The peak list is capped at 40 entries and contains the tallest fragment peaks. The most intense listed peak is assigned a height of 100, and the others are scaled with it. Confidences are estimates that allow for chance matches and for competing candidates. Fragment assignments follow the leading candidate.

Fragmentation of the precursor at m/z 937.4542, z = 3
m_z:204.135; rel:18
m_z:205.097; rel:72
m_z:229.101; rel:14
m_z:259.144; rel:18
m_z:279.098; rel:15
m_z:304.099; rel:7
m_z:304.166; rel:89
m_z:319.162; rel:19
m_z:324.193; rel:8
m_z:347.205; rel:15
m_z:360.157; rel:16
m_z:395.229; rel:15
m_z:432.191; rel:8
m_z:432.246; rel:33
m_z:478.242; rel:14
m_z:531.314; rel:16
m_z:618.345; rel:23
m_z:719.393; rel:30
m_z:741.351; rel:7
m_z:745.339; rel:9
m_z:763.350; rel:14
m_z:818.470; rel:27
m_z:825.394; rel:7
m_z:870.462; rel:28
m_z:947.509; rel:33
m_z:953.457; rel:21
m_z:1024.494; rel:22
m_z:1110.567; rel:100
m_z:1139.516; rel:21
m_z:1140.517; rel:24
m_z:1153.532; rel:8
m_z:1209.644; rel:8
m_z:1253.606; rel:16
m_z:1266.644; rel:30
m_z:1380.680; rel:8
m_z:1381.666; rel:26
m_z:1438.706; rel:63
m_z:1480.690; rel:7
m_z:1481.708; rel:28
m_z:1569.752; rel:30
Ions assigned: y3 +TAR at 347.21 | y4 +M at 478.24 | y7 +TM[Oxidation]V at 825.39 | y8 +Q at 953.46 | y9 +A at 1024.49 | y10 +E at 1153.53 | b8 at 870.46
Suggested sequence: VKDDGILEPFDVSLEEAQTM[Oxidation]VMTAR (strong)
Calculated mass: 2809.3514 Da
Mass error: -3.8 ppm
Matched intensity: 12%
Bond coverage: 7 of 24
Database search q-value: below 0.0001
Taxon: Paracoccus denitrificans
Precursor neutral mass: 2809.341 Da
Probable co-eluting peptide: GFVMGDGVYEVTSVLDGK/2 at m/z 936.96, with y2 at 204.14 | b2 at 205.10 | b3 at 304.17 | y3 at 319.16 | y4 at 432.25 | y5 at 531.31 | y6 at 618.35 | y7 at 719.39 | b8 at 763.35 | y8 at 818.47 | y9 at 947.51 | y10 at 1110.57 | y11 at 1209.64 | y14 at 1438.71 | y15 at 1569.75

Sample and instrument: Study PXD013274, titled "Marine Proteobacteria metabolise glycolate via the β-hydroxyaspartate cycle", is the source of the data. The sample was taken from Paracoccus denitrificans PD1222. Experimental condition: strain: PD1222; material: cells; time: mid-exponential phase; extract: SDS lysate, tryptic peptides (SP3). The proteins had been digested by trypsin. Measurements were performed with Q Exactive as the instrument.